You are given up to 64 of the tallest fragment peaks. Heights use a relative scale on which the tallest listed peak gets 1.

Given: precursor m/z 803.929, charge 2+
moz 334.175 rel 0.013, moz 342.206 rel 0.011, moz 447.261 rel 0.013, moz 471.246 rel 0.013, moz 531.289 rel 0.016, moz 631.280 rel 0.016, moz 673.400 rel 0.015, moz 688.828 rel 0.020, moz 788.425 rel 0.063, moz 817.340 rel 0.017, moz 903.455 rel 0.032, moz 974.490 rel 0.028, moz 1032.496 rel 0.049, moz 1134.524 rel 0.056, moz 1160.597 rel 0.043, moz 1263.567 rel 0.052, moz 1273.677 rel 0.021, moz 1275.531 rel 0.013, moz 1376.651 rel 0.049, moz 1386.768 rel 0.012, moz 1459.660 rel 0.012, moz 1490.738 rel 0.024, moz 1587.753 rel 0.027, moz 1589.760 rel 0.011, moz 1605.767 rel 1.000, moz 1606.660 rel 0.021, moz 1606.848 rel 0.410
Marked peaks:
y5	531.289
y10	1032.496
y11	1160.597
y12	1273.677
y13	1386.768
b3	334.175
b4	447.261
precursor	1606.848
First choice: GYLLKGETVDGAIDR (0.90)
Intensity explained: 28% | Backbone bonds with an ion: 5 of 14

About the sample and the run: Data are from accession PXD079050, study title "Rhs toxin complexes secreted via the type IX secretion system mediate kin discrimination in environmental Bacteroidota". Sample: Chryseobacterium nematophagum. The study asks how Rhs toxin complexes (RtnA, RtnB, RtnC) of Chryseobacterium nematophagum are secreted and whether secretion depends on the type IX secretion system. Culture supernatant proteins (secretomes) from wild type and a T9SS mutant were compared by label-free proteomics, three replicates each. Experimental condition: material: culture supernatant (secreted proteins); time: overnight culture; extract: TCA precipitation. Digestion protease: trypsin. MS used: timsTOF HT.